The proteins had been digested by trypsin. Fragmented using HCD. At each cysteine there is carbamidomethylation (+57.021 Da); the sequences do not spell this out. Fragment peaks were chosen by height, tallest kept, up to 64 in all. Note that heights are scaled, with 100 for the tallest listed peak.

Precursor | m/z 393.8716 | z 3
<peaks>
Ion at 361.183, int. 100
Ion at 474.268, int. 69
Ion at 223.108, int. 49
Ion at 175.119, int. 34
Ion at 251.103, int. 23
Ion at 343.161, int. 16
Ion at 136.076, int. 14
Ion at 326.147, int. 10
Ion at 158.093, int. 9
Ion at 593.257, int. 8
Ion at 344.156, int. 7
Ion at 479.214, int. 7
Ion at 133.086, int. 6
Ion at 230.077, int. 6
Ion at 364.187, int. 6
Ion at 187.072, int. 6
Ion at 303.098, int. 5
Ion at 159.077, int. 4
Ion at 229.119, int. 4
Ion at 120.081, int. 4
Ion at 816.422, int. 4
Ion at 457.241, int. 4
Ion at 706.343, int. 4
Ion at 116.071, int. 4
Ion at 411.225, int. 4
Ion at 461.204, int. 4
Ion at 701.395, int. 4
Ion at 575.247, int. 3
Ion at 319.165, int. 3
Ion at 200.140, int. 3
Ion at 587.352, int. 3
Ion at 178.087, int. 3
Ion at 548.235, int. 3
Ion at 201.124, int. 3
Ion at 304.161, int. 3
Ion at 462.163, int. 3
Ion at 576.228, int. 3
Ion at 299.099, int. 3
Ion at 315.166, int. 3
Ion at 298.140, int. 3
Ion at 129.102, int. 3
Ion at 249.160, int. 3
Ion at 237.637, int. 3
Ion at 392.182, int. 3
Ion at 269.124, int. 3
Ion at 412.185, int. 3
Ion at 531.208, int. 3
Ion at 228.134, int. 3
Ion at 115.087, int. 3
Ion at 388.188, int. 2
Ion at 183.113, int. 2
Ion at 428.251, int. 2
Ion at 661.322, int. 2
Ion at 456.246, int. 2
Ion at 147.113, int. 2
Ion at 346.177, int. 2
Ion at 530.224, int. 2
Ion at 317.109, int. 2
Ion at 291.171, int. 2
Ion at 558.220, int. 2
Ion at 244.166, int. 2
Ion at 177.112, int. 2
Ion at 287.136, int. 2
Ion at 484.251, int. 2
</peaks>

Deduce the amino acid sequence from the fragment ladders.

The precursor, m/z 393.8716 with charge state 3+, has neutral mass 1178.593 Da.

With water plus a proton (19.018) as the starting point, the y ladder from the C-terminus reads:
y1 175.119: +156.101 = R
y2 304.161: +129.042 = E
y3 361.183: +57.022 = G
y4 474.268: +113.085 = L/I
y5 587.352: +113.084 = L/I
y6 701.395: +114.043 = N
y7 816.422: +115.027 = D
MH+ exceeds the last y ion by 363.18, corresponding to a gap of unknown composition

b series, N-terminal residue first, counted from a proton (1.007):
b2 251.103: +250.096 = possibly S + Y
b3 364.187: +113.084 = L/I
b4 479.214: +115.027 = D
b5 593.257: +114.043 = N
b6 706.343: +113.086 = L/I

Result: {250.096}LDNLLGER, incomplete where a mass is shown. Read L as L or I.

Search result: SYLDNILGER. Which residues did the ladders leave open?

- SY: calculated 250.095, observed 250.096
Calculated mass 1178.593 Da; observed 1178.593 Da.

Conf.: very strong
Peaks accounted for: 361.183 y3; 474.268 y4; 223.108 a2; 175.119 y1; 251.103 b2; 343.161 int LDN; 136.076 imm. Y; 158.093 y1-NH3; 593.257 b5; 344.156 y3-NH3; 479.214 b4; 230.077 int DN; 364.187 b3; 187.072 int GE; 159.077 int GE-CO; 229.119 int LD; 816.422 y7; 457.241 y4-NH3; 706.343 b6; 461.204 b4-H2O; 701.395 y6; 575.247 b5-H2O; 200.140 int NI-CO; 587.352 y5; 201.124 int LD-CO; 304.161 y2; 576.228 b5-NH3; 237.637 y4++; 392.182 int YLD; 228.134 int NI; 456.246 y8-H2O++; 346.177 b3-H2O; 287.136 y2-NH3